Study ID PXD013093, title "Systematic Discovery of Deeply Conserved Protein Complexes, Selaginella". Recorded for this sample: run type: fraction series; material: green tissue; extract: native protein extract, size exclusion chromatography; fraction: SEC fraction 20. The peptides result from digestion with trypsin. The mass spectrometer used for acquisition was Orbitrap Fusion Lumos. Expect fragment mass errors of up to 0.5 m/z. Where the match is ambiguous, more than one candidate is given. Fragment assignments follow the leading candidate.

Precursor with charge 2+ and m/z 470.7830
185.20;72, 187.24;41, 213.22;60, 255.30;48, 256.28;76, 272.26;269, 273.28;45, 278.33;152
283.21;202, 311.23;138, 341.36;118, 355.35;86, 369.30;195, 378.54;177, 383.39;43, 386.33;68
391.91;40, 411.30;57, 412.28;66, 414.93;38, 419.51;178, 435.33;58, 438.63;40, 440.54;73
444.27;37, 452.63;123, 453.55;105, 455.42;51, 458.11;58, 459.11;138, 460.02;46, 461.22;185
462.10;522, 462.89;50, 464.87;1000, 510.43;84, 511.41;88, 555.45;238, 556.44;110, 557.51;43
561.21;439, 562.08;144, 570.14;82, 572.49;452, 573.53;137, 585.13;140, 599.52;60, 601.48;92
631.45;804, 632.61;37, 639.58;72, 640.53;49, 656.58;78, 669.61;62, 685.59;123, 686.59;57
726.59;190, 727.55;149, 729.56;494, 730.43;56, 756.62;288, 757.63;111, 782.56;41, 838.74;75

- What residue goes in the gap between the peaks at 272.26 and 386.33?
  Observed difference: 114.07. Matching residue: asparagine (N). Residue mass: 114.04.

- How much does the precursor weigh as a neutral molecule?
  939.551 Da, where the mass equals 2 times (m/z − 1.00728).

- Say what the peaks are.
  272.26 → y2
386.33 → y3
572.49 → y5
685.59 → y6
756.62 → y7
185.20 → b2
256.28 → b3
555.45 → b6
669.61 → b7
255.30 → y2-NH3
455.42 → y4-H2O
369.30 → b4 or y3-NH3
462.10 → precursor-H2O²⁺
556.44 → b6+i
573.53 → y5+i
686.59 → y6+i
757.63 → y7+i

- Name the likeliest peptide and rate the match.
  IAAIVSNPR
Confidence: 0.99
Alternatives: -

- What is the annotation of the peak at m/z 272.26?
  m/z 272.26 is y2: the last 2 residues (PR), charge 1+.

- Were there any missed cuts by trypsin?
  Zero.

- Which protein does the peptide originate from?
  phenylalanine--tRNA ligase (SELMODRAFT_175180, D8RYL6), residues 436 to 444 (other genes whose proteins hold it: 1).